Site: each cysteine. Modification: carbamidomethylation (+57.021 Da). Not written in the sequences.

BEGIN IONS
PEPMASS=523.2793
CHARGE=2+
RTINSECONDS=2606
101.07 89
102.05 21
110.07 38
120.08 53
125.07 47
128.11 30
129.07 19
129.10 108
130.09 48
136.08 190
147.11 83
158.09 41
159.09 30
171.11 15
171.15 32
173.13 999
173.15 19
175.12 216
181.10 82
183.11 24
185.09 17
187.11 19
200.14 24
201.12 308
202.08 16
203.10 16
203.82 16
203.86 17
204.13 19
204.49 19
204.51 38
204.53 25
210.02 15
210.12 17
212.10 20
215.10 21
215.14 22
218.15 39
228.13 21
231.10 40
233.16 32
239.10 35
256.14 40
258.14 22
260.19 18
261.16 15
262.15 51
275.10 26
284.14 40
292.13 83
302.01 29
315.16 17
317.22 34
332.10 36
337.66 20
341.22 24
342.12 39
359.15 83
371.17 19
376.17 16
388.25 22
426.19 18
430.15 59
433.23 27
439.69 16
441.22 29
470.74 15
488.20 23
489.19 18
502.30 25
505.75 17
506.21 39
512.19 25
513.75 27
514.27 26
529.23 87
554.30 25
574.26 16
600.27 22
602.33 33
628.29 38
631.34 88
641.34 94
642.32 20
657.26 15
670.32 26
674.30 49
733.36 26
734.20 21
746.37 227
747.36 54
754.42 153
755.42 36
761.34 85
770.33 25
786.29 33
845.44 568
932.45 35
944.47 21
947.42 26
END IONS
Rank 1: TVVDENAVAK, near certain
Molecular formula: C44H76N12O17
Theoretical neutral mass: 1044.5451 Da
Mass error: -1.0 ppm
Bond coverage: 8 of 9
Fragment annotation: 147.11 = y1; 218.15 = y2; 317.22 = y3; 388.25 = y4; 502.30 = y5; 631.34 = y6; 746.37 = y7; 845.44 = y8; 201.12 = b2; 129.10 = y1-H2O; 130.09 = y1-NH3; 200.14 = y2-H2O; 183.11 = b2-H2O; 173.13 = a2; 514.27 = parent-H2O 2+; 171.11 = internal AV; 187.11 = internal VD-CO; 215.10 = internal VD; 102.05 = immonium E

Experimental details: Species sampled: Homo sapiens. Recorded for this sample: run type: pooled QC; method: Q Exactive HF-X, label-free data-dependent acquisition, unfractionated. Proteolysis: trypsin. Fragmentation mode: HCD.